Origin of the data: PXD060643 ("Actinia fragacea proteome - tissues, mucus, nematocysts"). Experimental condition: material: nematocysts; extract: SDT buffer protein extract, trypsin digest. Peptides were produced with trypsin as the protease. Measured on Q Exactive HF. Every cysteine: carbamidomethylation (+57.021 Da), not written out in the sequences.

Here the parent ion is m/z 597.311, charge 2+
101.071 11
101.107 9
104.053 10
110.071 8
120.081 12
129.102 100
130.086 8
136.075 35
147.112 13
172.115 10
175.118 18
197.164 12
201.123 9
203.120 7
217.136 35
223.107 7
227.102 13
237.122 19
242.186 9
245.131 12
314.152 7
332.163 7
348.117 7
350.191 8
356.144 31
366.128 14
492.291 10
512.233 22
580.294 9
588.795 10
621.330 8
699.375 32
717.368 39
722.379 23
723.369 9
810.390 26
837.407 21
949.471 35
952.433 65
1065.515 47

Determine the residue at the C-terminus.
Arginine, symbol R.

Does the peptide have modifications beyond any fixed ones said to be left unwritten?
No modifications to list.

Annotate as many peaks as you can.
175.118: y1, 492.291: y4, 621.330: y5, 722.379: y6, 837.407: y7, 952.433: y8, 1065.515: y9, 242.186: b2, 101.107: a1, 588.795: p-NH3++, 120.081: imm. F

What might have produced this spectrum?
KLDDTELFGR (confident, 99%)

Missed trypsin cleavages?
1 left uncut: after K1.

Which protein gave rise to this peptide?
Serine/arginine-rich splicing factor 5-like (LOC116291321, A0A6P8HF34, Actinia tenebrosa), residues 165 to 174.

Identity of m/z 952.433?
m/z 952.433 is y8: the last 8 residues (DDTELFGR), charge 1+.

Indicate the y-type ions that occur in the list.
y1, y4, y5, y6, y7, y8 and y9.